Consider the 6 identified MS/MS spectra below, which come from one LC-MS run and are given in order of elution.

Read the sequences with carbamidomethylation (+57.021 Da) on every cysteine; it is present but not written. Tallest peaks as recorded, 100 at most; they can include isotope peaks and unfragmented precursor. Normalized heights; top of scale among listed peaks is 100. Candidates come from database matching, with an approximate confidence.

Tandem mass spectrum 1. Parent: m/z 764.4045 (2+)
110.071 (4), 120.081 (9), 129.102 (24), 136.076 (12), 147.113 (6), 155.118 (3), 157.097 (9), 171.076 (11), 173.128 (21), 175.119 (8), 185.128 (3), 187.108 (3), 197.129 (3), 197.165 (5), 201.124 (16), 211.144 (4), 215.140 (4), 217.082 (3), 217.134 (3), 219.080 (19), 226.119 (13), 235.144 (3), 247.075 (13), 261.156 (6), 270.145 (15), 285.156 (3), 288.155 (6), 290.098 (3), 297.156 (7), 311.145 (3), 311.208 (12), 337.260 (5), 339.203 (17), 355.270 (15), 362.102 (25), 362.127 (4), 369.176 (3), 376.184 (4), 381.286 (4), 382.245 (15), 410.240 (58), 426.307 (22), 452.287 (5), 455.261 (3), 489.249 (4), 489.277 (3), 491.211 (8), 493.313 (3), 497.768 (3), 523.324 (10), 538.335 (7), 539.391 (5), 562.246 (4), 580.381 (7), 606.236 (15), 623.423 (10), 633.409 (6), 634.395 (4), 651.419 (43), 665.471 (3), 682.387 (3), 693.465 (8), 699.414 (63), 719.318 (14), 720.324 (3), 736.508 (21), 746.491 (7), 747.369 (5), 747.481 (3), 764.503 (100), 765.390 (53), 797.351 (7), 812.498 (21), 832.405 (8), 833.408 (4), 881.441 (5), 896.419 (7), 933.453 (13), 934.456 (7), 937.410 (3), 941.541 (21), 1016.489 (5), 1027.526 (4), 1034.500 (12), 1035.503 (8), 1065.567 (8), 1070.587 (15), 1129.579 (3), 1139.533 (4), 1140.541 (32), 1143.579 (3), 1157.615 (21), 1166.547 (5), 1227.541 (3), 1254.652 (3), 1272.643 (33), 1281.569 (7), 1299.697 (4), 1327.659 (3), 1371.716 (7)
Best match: GVVDSEELPLNISR
Posterior probability: 99%
Peak assignments: 175.119 [y1], 489.277 [y4], 699.414 [y6], 812.498 [y7], 941.541 [y8], 1070.587 [y9], 1157.615 [y10], 1272.643 [y11], 1371.716 [y12], 157.097 [b2], 682.387 [y6-NH3], 129.102 [a2]

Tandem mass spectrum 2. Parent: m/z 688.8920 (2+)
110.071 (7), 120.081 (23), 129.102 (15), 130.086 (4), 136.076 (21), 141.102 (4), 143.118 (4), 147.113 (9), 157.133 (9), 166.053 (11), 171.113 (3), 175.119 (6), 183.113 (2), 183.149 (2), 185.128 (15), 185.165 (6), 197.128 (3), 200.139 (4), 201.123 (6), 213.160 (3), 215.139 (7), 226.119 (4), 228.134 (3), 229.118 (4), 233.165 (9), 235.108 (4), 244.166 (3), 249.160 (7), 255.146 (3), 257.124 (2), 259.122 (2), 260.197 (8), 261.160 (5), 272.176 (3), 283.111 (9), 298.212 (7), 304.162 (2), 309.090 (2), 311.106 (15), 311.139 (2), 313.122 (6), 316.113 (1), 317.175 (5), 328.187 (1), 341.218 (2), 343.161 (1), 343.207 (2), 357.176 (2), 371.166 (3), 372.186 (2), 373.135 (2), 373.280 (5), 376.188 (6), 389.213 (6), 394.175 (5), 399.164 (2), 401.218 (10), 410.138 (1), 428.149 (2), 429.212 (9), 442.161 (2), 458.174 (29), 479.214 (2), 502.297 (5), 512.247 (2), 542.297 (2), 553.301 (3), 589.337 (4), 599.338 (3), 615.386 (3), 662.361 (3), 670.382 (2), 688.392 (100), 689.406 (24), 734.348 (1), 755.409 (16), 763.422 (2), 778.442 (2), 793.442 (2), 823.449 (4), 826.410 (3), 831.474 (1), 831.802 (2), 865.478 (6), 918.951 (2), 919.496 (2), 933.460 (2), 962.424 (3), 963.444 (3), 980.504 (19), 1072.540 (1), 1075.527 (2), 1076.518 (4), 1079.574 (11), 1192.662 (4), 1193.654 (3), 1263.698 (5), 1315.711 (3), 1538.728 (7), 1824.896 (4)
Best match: IALVDSYLLNQK
Posterior probability: 99%
Peak assignments: 147.113 [y1], 389.213 [y3], 502.297 [y4], 615.386 [y5], 778.442 [y6], 865.478 [y7], 980.504 [y8], 1079.574 [y9], 1192.662 [y10], 1263.698 [y11], 185.128 [b2], 298.212 [b3], 599.338 [b6], 129.102 [y1-H2O], 130.086 [y1-NH3], 372.186 [y3-NH3], 157.133 [a2], 328.187 [int. LVD], 341.218 [int. LLN], 479.214 [int. DSYL], 136.076 [immonium Y]

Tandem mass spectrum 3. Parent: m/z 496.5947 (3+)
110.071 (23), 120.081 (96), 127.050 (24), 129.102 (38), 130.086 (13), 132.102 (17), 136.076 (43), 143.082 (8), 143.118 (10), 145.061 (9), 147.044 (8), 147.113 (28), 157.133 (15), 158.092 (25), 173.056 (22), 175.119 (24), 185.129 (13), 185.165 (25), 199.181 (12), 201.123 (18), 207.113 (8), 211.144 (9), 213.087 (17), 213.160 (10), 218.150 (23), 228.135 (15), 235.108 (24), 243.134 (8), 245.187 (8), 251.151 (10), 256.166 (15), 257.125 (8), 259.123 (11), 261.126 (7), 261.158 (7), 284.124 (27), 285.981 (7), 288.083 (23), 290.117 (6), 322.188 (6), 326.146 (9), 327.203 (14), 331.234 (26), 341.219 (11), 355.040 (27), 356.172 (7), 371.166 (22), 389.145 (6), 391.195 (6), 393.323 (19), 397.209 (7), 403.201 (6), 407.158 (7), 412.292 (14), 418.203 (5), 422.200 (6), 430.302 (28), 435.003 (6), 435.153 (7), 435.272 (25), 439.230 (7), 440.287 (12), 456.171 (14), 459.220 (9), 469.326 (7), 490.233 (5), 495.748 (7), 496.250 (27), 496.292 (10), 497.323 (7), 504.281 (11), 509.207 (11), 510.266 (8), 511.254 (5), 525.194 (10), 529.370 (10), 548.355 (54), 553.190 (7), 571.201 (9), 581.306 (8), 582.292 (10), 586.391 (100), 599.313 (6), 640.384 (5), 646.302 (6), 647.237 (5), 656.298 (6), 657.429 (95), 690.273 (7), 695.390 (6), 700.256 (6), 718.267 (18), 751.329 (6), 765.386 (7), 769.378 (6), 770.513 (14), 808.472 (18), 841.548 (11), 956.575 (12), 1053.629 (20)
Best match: GDDFPDALAGVVLAK
Posterior probability: 99%
Peak assignments: 147.113 [y1], 218.150 [y2], 331.234 [y3], 430.302 [y4], 529.370 [y5], 586.391 [y6], 657.429 [y7], 770.513 [y8], 841.548 [y9], 956.575 [y10], 1053.629 [y11], 173.056 [b2], 288.083 [b3], 435.153 [b4], 718.267 [b7], 129.102 [y1-H2O], 130.086 [y1-NH3], 201.123 [y2-NH3], 412.292 [y4-H2O], 700.256 [b7-H2O], 145.061 [a2], 407.158 [a4], 690.273 [a7], 228.135 [int. AGV], 256.166 [int. ALA], 284.124 [int. PDA], 327.203 [int. AGVV], 341.219 [int. LAGV], 397.209 [int. PDAL], 120.081 [immonium F]

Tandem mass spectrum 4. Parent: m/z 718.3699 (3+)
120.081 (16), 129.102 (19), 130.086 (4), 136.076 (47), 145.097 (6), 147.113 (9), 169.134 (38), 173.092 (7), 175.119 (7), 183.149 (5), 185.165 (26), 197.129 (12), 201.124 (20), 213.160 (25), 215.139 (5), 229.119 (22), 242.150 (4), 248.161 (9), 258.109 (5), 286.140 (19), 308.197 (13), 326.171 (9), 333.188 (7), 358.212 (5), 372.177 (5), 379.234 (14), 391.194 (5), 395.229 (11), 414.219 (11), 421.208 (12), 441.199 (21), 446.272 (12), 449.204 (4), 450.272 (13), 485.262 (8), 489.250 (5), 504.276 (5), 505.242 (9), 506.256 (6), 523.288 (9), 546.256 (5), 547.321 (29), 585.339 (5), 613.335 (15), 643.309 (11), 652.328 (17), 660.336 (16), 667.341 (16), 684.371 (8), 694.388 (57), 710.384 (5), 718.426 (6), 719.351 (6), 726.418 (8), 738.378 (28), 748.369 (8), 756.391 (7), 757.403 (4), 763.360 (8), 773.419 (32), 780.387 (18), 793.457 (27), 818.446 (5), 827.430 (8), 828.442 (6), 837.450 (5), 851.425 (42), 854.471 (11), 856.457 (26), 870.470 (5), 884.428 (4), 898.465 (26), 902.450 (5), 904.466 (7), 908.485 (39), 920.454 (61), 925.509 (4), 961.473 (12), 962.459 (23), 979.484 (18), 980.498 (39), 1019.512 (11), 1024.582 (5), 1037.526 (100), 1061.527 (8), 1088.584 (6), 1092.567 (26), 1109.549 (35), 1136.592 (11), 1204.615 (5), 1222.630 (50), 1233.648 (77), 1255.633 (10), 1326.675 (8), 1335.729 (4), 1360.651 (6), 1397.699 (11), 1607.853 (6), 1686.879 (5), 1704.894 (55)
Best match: VEGYPPIAAYLQAQEQFTK
Posterior probability: 99%
Peak assignments: 147.113 [y1], 248.161 [y2], 395.229 [y3], 523.288 [y4], 652.328 [y5], 780.387 [y6], 851.425 [y7], 979.484 [y8], 1092.567 [y9], 1255.633 [y10], 1326.675 [y11], 1397.699 [y12], 1607.853 [y14], 1704.894 [y15], 229.119 [b2], 286.140 [b3], 449.204 [b4], 546.256 [b5], 643.309 [b6], 756.391 [b7], 827.430 [b8], 898.465 [b9], 1061.527 [b10], 129.102 [y1-H2O], 130.086 [y1-NH3], 506.256 [y4-NH3], 763.360 [y6-NH3], 961.473 [y8-H2O], 962.459 [y8-NH3], 1686.879 [y15-H2O], 738.378 [b7-H2O], 201.124 [a2], 421.208 [a4], 870.470 [a9], 308.197 [int. PPI], 379.234 [int. PPIA], 450.272 [int. PPIAA], 613.335 [int. PPIAAY], 120.081 [immonium F], 136.076 [immonium Y]
Probable second peptide in the scan: VLLEELAYLSER (2+), giving 175.119 [y1], 213.160 [b2], 391.194 [y3], 504.276 [y4], 667.341 [y5], 980.498 [y8], 1109.549 [y9], 1222.630 [y10]

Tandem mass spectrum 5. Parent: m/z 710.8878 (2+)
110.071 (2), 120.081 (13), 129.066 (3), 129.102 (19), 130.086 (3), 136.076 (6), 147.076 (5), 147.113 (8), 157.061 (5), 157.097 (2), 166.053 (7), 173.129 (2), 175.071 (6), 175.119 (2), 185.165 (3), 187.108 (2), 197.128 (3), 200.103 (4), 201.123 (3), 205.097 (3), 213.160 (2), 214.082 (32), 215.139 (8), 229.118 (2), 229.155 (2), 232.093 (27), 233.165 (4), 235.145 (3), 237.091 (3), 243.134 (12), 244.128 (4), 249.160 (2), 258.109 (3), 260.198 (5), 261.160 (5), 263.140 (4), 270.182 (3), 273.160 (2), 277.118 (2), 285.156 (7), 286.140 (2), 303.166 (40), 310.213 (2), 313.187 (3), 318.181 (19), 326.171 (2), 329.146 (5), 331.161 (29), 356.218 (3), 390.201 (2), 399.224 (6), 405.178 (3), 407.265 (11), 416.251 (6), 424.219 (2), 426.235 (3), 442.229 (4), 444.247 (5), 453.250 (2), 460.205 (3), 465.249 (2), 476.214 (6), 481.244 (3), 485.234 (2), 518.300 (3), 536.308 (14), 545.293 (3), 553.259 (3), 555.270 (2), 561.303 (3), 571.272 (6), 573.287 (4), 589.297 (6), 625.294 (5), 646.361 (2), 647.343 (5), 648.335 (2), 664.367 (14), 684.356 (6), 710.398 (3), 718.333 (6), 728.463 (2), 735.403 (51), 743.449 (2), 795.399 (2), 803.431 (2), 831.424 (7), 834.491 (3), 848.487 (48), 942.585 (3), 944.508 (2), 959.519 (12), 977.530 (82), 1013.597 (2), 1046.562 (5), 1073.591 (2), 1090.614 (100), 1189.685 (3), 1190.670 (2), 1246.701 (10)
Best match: SSGVIEIAQEFLK
Posterior probability: 99%
Peak assignments: 147.113 [y1], 260.198 [y2], 407.265 [y3], 536.308 [y4], 664.367 [y5], 735.403 [y6], 848.487 [y7], 977.530 [y8], 1090.614 [y9], 1189.685 [y10], 1246.701 [y11], 175.071 [b2], 232.093 [b3], 331.161 [b4], 444.247 [b5], 573.287 [b6], 129.102 [y1-H2O], 130.086 [y1-NH3], 518.300 [y4-H2O], 646.361 [y5-H2O], 647.343 [y5-NH3], 959.519 [y8-H2O], 1073.591 [y9-NH3], 157.061 [b2-H2O], 214.082 [b3-H2O], 426.235 [b5-H2O], 147.076 [a2], 303.166 [a4], 416.251 [a5], 545.293 [a6], 157.097 [int. GV], 185.165 [int. VI-CO], 200.103 [int. AQ], 213.160 [int. VI], 215.139 [int. IE-CO], 233.165 [int. FL-CO], 243.134 [int. IE], 244.128 [int. SGV], 258.109 [int. QE], 261.160 [int. FL], 270.182 [int. GVI], 277.118 [int. EF], 313.187 [int. IAQ], 329.146 [int. AQE], 356.218 [int. IEI], 390.201 [int. EFL], 399.224 [int. GVIE], 405.178 [int. QEF], 442.229 [int. EIAQ], 476.214 [int. AQEF], 120.081 [immonium F]

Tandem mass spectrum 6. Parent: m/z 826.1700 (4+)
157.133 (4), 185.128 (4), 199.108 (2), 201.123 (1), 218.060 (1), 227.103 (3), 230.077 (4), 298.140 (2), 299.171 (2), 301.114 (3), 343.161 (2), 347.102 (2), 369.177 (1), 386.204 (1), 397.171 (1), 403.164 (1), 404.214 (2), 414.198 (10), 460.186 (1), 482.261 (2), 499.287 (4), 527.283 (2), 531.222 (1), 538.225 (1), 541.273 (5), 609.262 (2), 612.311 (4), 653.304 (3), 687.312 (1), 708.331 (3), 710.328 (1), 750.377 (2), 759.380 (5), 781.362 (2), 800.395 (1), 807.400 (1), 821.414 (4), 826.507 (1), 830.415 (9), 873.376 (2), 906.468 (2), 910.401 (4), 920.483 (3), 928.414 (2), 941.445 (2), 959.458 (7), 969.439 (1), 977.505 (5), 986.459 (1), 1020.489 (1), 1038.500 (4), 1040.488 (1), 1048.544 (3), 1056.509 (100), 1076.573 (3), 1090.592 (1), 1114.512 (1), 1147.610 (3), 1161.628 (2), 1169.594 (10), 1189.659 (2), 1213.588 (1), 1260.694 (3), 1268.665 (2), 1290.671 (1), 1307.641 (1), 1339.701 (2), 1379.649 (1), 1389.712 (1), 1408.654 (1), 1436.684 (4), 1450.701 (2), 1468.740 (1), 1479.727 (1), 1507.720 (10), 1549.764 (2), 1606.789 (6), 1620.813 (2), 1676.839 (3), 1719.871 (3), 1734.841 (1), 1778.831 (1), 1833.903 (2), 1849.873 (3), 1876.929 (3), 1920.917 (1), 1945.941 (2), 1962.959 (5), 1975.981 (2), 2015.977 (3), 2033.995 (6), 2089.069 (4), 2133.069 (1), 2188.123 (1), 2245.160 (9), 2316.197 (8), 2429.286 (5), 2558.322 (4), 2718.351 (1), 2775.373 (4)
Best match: LANDIGCELAGVLVGHDVEAVIPEAFAHGAEK
Posterior probability: 99%
Peak assignments: 404.214 [y4], 541.273 [y5], 612.311 [y6], 759.380 [y7], 830.415 [y8], 959.458 [y9], 1056.509 [y10], 1169.594 [y11], 1268.665 [y12], 1339.701 [y13], 1468.740 [y14], 1876.929 [y18], 1975.981 [y19], 2089.069 [y20], 2188.123 [y21], 2245.160 [y22], 2316.197 [y23], 2429.286 [y24], 2558.322 [y25], 2718.351 [y26], 2775.373 [y27], 185.128 [b2], 299.171 [b3], 414.198 [b4], 527.283 [b5], 873.376 [b8], 986.459 [b9], 1114.512 [b11], 1213.588 [b12], 1734.841 [b17], 1833.903 [b18], 1962.959 [b19], 2033.995 [b20], 2133.069 [b21], 386.204 [y4-H2O], 941.445 [y9-H2O], 1038.500 [y10-H2O], 397.171 [b4-NH3], 969.439 [b9-NH3], 1945.941 [b19-NH3], 2015.977 [b20-H2O], 157.133 [a2], 499.287 [a5], 199.108 [int. PE-CO], 218.060 [int. GC], 227.103 [int. PE], 230.077 [int. ND], 298.140 [int. PEA], 301.114 [int. AND], 343.161 [int. NDI], 347.102 [int. GCE], 403.164 [int. CEL], 460.186 [int. IGCE], 653.304 [int. PEAFAH]

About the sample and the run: The sample was digested using trypsin. Spectra from Orbitrap Exploris 480.